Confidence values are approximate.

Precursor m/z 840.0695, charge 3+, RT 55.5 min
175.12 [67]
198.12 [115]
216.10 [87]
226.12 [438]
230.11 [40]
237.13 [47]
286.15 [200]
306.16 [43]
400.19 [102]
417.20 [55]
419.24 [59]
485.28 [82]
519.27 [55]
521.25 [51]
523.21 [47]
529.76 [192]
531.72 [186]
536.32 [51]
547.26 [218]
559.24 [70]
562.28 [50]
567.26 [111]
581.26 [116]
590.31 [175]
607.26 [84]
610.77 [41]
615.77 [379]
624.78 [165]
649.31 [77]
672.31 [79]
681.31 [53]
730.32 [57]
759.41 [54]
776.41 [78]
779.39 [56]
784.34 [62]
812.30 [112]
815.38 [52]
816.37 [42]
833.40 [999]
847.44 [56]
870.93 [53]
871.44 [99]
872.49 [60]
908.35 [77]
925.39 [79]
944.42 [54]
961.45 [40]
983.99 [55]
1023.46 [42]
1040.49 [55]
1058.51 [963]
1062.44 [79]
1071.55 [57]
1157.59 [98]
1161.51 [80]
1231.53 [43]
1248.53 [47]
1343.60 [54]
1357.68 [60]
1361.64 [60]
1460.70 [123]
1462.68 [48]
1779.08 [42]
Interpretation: RENFC(+47.98)NIHVSLVPQPSSTGEQK (confidence 85%)
PTMs: trioxidation on C5 | Theoretical neutral mass: 2517.1918 Da | Error: -2.0 ppm | Matched intensity: 78% | Bond coverage: 14 of 21 | Order not shown by the fragments: R1-E2, C5-N6, P15-S16, T18-K22
Peak labels:
- 198.12: internal-PQ-CO
- 226.12: internal-PQ
- 237.13: internal-HV
- 286.15: b2
- 400.19: b3
- 417.20: y8^2+
- 519.27: a4
- 521.25: y10-NH3^2+
- 523.21: b8-NH3^2+
- 529.76: y10^2+
- 531.72: b8^2+
- 547.26: b4
- 562.28: y5
- 581.26: b9^2+
- 615.77: b10-H2O^2+
- 624.78: b10^2+
- 649.31: y6
- 672.31: b11-H2O^2+
- 681.31: b11^2+
- 779.39: b13^2+
- 812.30: b6
- 815.38: y8-H2O
- 816.37: y8-NH3
- 833.40: y8
- 908.35: b7-NH3
- 925.39: b7
- 944.42: y9-NH3
- 961.45: y9
- 1040.49: y10-H2O
- 1058.51: y10
- 1062.44: b8
- 1157.59: y11
- 1161.51: b9
- 1231.53: b10-NH3
- 1248.53: b10
- 1343.60: b11-H2O
- 1357.68: y13
- 1361.64: b11
- 1460.70: b12

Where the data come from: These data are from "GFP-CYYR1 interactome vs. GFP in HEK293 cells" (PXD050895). Biological source: Homo sapiens. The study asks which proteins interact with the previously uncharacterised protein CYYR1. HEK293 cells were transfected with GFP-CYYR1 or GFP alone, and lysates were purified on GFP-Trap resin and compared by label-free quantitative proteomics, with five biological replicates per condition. Protein digestion was performed with trypsin. These are HCD spectra acquired on Q Exactive HF-X.